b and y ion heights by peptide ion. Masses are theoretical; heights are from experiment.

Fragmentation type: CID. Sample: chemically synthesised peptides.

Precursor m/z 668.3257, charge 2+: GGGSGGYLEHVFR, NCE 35
(259.1037,3) = b(4)
(316.1252,2) = b(5)
(322.1874,41) = y(2)
(373.1466,4) = b(6)
(400.7243,3) = y(6) 2+
(421.2558,37) = y(3)
(458.2014,5) = b(10) 2+
(482.2560,4) = y(7) 2+
(507.7356,1) = b(11) 2+
(510.7667,15) = y(8) 2+
(536.2100,6) = b(7)
(539.2775,32) = y(9) 2+
(558.3147,100) = y(4)
(581.2698,1) = b(12) 2+
(582.7935,35) = y(10) 2+
(611.3042,39) = y(11) 2+
(639.8149,20) = y(12) 2+
(649.2940,29) = b(8)
(687.3573,81) = y(5)
(778.3366,18) = b(9)
(800.4413,90) = y(6)
(915.3955,30) = b(10)
(963.5047,34) = y(7)
(1014.4639,48) = b(11)
(1020.5261,26) = y(8)
(1077.5476,27) = y(9)
(1161.5323,20) = b(12)
(1164.5796,2) = y(10)
(1221.6011,1) = y(11)

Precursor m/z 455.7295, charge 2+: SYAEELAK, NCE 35
(147.1128,1) = y(1)
(218.1499,2) = y(2)
(251.1026,31) = b(2)
(322.1397,5) = b(3)
(330.6818,1) = y(6) 2+
(331.2340,1) = y(3)
(412.2134,2) = y(7) 2+
(460.2766,1) = y(4)
(580.2249,1) = b(5)
(589.3192,11) = y(5)
(660.3563,100) = y(6)
(693.3090,1) = b(6)
(764.3461,2) = b(7)
(823.4196,1) = y(7)

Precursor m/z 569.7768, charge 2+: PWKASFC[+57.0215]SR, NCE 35
(175.1190,1) = y(1)
(242.1394,1) = b(4) 2+
(262.1510,2) = y(2)
(284.1393,53) = b(2)
(285.1287,7) = y(4) 2+
(359.1896,1) = b(6) 2+
(364.1632,1) = y(6) 2+
(412.2343,16) = b(3)
(422.1816,6) = y(3)
(428.2107,23) = y(7) 2+
(439.2049,2) = b(7) 2+
(482.7209,2) = b(8) 2+
(483.2714,19) = b(4)
(521.2504,37) = y(8) 2+
(656.2820,48) = y(5)
(717.3719,4) = b(6)
(727.3192,100) = y(6)
(855.4141,88) = y(7)
(877.4025,2) = b(7)
(964.4346,2) = b(8)
(1041.4934,4) = y(8)

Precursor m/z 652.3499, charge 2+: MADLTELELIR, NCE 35
(203.0849,1) = b(2)
(288.2030,19) = y(2)
(318.1118,1) = b(3)
(322.2105,1) = y(5) 2+
(401.2871,32) = y(3)
(431.1959,1) = b(4)
(437.2556,1) = y(7) 2+
(530.3297,100) = y(4)
(532.2435,2) = b(5)
(586.8297,15) = y(10) 2+
(643.4138,95) = y(5)
(661.2861,2) = b(6)
(772.4564,15) = y(6)
(774.3702,2) = b(7)
(873.5040,14) = y(7)
(903.4128,13) = b(8)
(986.5881,1) = y(8)
(1016.4969,16) = b(9)
(1101.6150,1) = y(9)
(1129.5809,13) = b(10)
(1172.6521,1) = y(10)

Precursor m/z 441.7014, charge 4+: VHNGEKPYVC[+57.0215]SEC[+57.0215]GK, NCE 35
(147.1128,1) = y(1)
(176.0924,1) = b(3) 2+
(182.5861,1) = y(3) 2+
(204.1343,1) = y(2)
(237.1346,1) = b(2)
(247.1074,1) = y(4) 2+
(254.8013,1) = b(7) 3+
(269.1244,1) = b(5) 2+
(290.6234,8) = y(5) 2+
(309.1557,1) = b(8) 3+
(333.1719,22) = b(6) 2+
(342.1785,9) = b(9) 3+
(351.1775,1) = b(3)
(364.1649,17) = y(3)
(370.6387,25) = y(6) 2+
(381.6983,1) = b(7) 2+
(395.5221,92) = b(10) 3+
(408.1990,1) = b(4)
(409.8547,12) = y(10) 3+
(420.1729,4) = y(7) 2+
(424.5328,15) = b(11) 3+
(463.2299,43) = b(8) 2+
(467.5470,7) = b(12) 3+
(493.2075,16) = y(4)
(501.7046,1) = y(8) 2+
(509.8904,3) = y(13) 3+
(512.7642,100) = b(9) 2+
(520.8905,1) = b(13) 3+
(537.2416,5) = b(5)
(550.2310,2) = y(9) 2+
(555.5767,1) = y(14) 3+
(580.2396,78) = y(5)
(592.7795,25) = b(10) 2+
(614.2784,3) = y(10) 2+
(636.2955,5) = b(11) 2+
(665.3365,1) = b(6)
(678.7997,1) = y(11) 2+
(700.8168,2) = b(12) 2+
(707.3105,1) = y(12) 2+
(740.2702,14) = y(6)
(762.3893,1) = b(7)
(809.3428,1) = b(14) 2+
(839.3386,1) = y(7)

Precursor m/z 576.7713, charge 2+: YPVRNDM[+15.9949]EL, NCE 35
(261.1234,10) = b(2)
(261.1445,10) = y(2)
(315.6715,1) = b(5) 2+
(360.1918,5) = b(3)
(373.1850,2) = b(6) 2+
(408.1799,14) = y(3)
(446.7027,11) = b(7) 2+
(446.7133,11) = y(7) 2+
(495.2397,51) = y(8) 2+
(511.2240,100) = b(8) 2+
(516.2929,9) = b(4)
(523.2068,2) = y(4)
(630.3358,4) = b(5)
(637.2498,3) = y(5)
(745.3628,19) = b(6)
(793.3509,19) = y(6)
(892.3982,37) = b(7)
(892.4193,37) = y(7)
(989.4720,8) = y(8)
(1021.4407,6) = b(8)

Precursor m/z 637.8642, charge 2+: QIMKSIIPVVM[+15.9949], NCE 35
(242.1499,1) = b(2)
(265.1216,9) = y(2)
(351.2044,1) = b(6) 2+
(364.1901,1) = y(3)
(373.1904,1) = b(3)
(456.2728,1) = b(8) 2+
(461.2428,100) = y(4)
(501.2854,2) = b(4)
(505.8070,2) = b(9) 2+
(517.2928,1) = y(9) 2+
(555.3412,10) = b(10) 2+
(573.8349,3) = y(10) 2+
(574.3269,7) = y(5)
(588.3174,1) = b(5)
(687.4109,1) = y(6)
(701.4014,4) = b(6)
(774.4430,2) = y(7)
(814.4855,68) = b(7)
(902.5380,1) = y(8)
(911.5383,1) = b(8)
(1010.6067,10) = b(9)
(1033.5785,6) = y(9)
(1109.6752,13) = b(10)
(1146.6625,1) = y(10)

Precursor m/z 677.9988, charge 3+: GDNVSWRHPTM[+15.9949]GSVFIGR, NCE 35
(232.1404,1) = y(2)
(246.6501,1) = y(4) 2+
(287.0986,4) = b(3)
(296.1843,1) = y(5) 2+
(345.2245,1) = y(3)
(368.2110,1) = y(7) 2+
(386.1670,4) = b(4)
(408.1934,1) = b(7) 2+
(441.7287,3) = y(8) 2+
(473.1991,2) = b(5)
(476.7228,4) = b(8) 2+
(492.2526,7) = y(9) 2+
(492.2929,7) = y(4)
(525.2492,2) = b(9) 2+
(540.7789,36) = y(10) 2+
(575.7731,6) = b(10) 2+
(591.3613,4) = y(5)
(609.3084,6) = y(11) 2+
(649.2908,2) = b(11) 2+
(659.2784,2) = b(6)
(678.3933,1) = y(6)
(687.3589,5) = y(12) 2+
(721.3175,1) = b(13) 2+
(735.4148,8) = y(7)
(770.8517,1) = b(14) 2+
(780.3986,30) = y(13) 2+
(815.3795,18) = b(7)
(823.9146,100) = y(14) 2+
(844.3859,3) = b(15) 2+
(882.4502,8) = y(8)
(929.4387,3) = b(17) 2+
(930.4703,3) = y(16) 2+
(952.4384,27) = b(8)
(983.4979,3) = y(9)
(987.9838,1) = y(17) 2+
(1049.4912,1) = b(9)
(1080.5507,3) = y(10)
(1217.6095,1) = y(11)
(1297.5742,1) = b(11)

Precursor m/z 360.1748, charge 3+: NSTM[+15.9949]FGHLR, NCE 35
(175.1190,4) = y(1)
(202.0822,14) = b(2)
(213.1346,2) = y(3) 2+
(241.6453,2) = y(4) 2+
(288.2030,3) = y(2)
(303.1299,2) = b(3)
(315.1795,5) = y(5) 2+
(388.6972,19) = y(6) 2+
(396.1607,1) = b(7) 2+
(425.2619,3) = y(3)
(439.2211,100) = y(7) 2+
(450.1653,1) = b(4)
(482.2834,3) = y(4)
(482.7371,34) = y(8) 2+
(597.2337,1) = b(5)
(629.3518,2) = y(5)
(654.2552,1) = b(6)
(776.3872,1) = y(6)
(791.3141,1) = b(7)

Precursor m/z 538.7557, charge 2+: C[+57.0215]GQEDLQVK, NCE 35
(218.0594,17) = b(2)
(244.1656,1) = y(4) 2+
(246.1812,24) = y(2)
(301.6790,1) = y(5) 2+
(346.1180,36) = b(3)
(374.2398,26) = y(3)
(430.2296,12) = y(7) 2+
(458.7404,1) = y(8) 2+
(475.1606,25) = b(4)
(487.3239,65) = y(4)
(590.1875,29) = b(5)
(602.3508,55) = y(5)
(703.2715,10) = b(6)
(731.3934,100) = y(6)
(831.3301,30) = b(7)
(859.4520,37) = y(7)
(916.4734,13) = y(8)
(930.3986,44) = b(8)

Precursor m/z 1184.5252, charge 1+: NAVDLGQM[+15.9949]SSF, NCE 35
(340.1503,1) = y(3)
(400.1827,3) = b(4)
(487.1857,16) = y(4)
(513.2667,11) = b(5)
(570.2882,5) = b(6)
(615.2443,17) = y(5)
(672.2657,60) = y(6)
(698.3468,35) = b(7)
(785.3498,68) = y(7)
(845.3822,57) = b(8)
(900.3768,100) = y(8)
(932.4142,46) = b(9)
(999.4452,44) = y(9)
(1019.4462,57) = b(10)
(1070.4823,13) = y(10)

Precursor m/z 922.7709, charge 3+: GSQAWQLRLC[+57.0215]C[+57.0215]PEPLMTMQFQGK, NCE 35
(304.1635,1) = y(5) 2+
(332.1928,1) = y(3)
(344.1565,7) = b(4)
(464.2434,2) = b(8) 2+
(479.2613,10) = y(4)
(530.2358,5) = b(5)
(542.2699,1) = y(9) 2+
(590.7963,36) = y(10) 2+
(600.8008,6) = b(10) 2+
(607.3198,14) = y(5)
(655.3176,6) = y(11) 2+
(658.2944,6) = b(6)
(680.8161,28) = b(11) 2+
(703.8440,43) = y(12) 2+
(729.3425,14) = b(12) 2+
(738.3604,19) = y(6)
(771.3784,19) = b(7)
(783.8593,79) = y(13) 2+
(793.8638,82) = b(13) 2+
(839.4080,47) = y(7)
(842.3901,17) = b(14) 2+
(863.8746,22) = y(14) 2+
(898.9322,42) = b(15) 2+
(927.4796,6) = b(8)
(964.4524,34) = b(16) 2+
(970.4485,33) = y(8)
(998.4672,45) = y(16) 2+
(1014.9763,13) = b(17) 2+
(1040.5636,27) = b(9)
(1055.0093,18) = y(17) 2+
(1080.4965,19) = b(18) 2+
(1083.5326,12) = y(9)
(1119.0386,34) = y(18) 2+
(1144.5258,24) = b(19) 2+
(1180.5853,100) = y(10)
(1200.5942,32) = b(10)
(1212.0782,44) = y(19) 2+
(1218.0599,9) = b(20) 2+
(1247.5968,16) = y(20) 2+
(1282.0892,19) = b(21) 2+
(1309.6279,3) = y(11)
(1310.6000,7) = b(22) 2+
(1311.6260,3) = y(21) 2+
(1360.6249,31) = b(11)
(1406.6807,31) = y(12)
(1457.6776,1) = b(12)
(1566.7113,10) = y(13)
(1586.7202,21) = b(13)
(1726.7419,1) = y(14)

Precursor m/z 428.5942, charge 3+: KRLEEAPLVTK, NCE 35
(143.1053,1) = b(2) 2+
(147.1128,7) = y(1)
(248.1605,9) = y(2)
(264.1686,3) = b(4) 2+
(279.1865,100) = y(5) 2+
(285.2033,1) = b(2)
(314.7050,12) = y(6) 2+
(328.6899,6) = b(5) 2+
(347.2289,22) = y(3)
(364.2085,22) = b(6) 2+
(379.2263,3) = y(7) 2+
(398.2874,2) = b(3)
(412.7349,5) = b(7) 2+
(460.3130,17) = y(4)
(469.2769,5) = b(8) 2+
(500.2897,1) = y(9) 2+
(518.8111,19) = b(9) 2+
(527.3300,4) = b(4)
(557.3657,95) = y(5)
(569.3350,10) = b(10) 2+
(578.3402,15) = y(10) 2+
(628.4028,12) = y(6)
(656.3726,3) = b(5)
(727.4097,10) = b(6)
(757.4454,5) = y(7)
(824.4625,1) = b(7)
(886.4880,1) = y(8)
(937.5466,1) = b(8)
(999.5721,1) = y(9)
(1036.6150,1) = b(9)

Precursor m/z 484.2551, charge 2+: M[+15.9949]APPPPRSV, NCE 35
(205.1183,1) = y(2)
(219.0798,4) = b(2)
(278.1661,1) = y(5) 2+
(316.1326,1) = b(3)
(326.6925,1) = y(6) 2+
(361.2194,1) = y(3)
(375.2189,100) = y(7) 2+
(382.1996,1) = b(7) 2+
(410.7374,1) = y(8) 2+
(413.1853,1) = b(4)
(425.7156,1) = b(8) 2+
(458.2722,1) = y(4)
(510.2381,1) = b(5)
(555.3250,2) = y(5)
(607.2908,1) = b(6)
(652.3777,3) = y(6)
(749.4304,15) = y(7)
(763.3920,1) = b(7)
(820.4676,1) = y(8)
(850.4240,1) = b(8)